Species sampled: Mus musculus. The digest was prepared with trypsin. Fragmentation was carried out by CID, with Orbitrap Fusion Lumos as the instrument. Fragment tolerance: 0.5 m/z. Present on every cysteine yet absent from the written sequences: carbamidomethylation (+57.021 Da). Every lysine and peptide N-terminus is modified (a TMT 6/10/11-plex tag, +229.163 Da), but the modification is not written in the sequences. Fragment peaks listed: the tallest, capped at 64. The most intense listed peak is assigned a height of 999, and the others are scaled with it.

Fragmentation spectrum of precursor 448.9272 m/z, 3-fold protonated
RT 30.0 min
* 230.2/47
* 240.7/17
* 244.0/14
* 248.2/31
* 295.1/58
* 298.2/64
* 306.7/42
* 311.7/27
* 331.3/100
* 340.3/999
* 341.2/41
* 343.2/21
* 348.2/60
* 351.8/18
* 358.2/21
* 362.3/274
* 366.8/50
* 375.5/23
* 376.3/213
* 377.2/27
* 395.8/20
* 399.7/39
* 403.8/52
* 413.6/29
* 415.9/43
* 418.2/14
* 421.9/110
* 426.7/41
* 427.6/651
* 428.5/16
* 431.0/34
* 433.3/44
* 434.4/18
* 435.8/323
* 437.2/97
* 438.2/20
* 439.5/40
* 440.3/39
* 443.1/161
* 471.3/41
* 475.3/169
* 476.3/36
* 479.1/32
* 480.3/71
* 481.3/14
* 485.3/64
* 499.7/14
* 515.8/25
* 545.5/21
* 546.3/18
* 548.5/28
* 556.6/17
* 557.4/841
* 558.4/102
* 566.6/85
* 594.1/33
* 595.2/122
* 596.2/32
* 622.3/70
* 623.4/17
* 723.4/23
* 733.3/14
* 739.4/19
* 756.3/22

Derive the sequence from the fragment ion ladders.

The 3+ precursor ion, m/z 448.9272, has neutral mass 1343.760 Da.

In the y series, reading runs from the C-terminus and begins at water plus a proton (19.018):
y1 376.3: +357.3 = K(+229.16)
y2 475.3: +99.0 = V
y3 622.3: +147.0 = possibly F, or M(+15.99)
The last y ion falls 722.5 short of MH+, which corresponds to a gap that this step does not resolve

Reading the b ions from the N-terminus, with a proton (1.007) as the start:
b1 343.2: +342.2 = L/I with the terminal +229.16
b2 480.3: +137.1 = H
b3 595.2: +114.9 = D
b4 723.4: +128.2 = Q
From the last b ion up to MH+ less water: 603.4 = a gap that this step does not resolve

Reading, N- to C-terminus: LHDQ(147.0 Da)VK (unresolved stretches are given as masses). Leu and Ile weigh the same, so both are written L.

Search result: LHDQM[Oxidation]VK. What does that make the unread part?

The gap of 147.0 is M[Oxidation], calculated 147.035.
Its calculated mass is 1343.764 Da, and the precursor gives 1343.760.

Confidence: high, 98%
Peak labels:
mz,ion
435.8,b5++
362.3,b4++
376.3,y1
475.3,y2
443.1,prec-H2O+++
595.2,b3
480.3,b2
622.3,y3
485.3,b6++
433.3,y5++
476.3,y2 M+1
596.2,b3 M+1
377.2,y1 M+1
723.4,b4
343.2,b1
623.4,y3 M+1
481.3,b2 M+1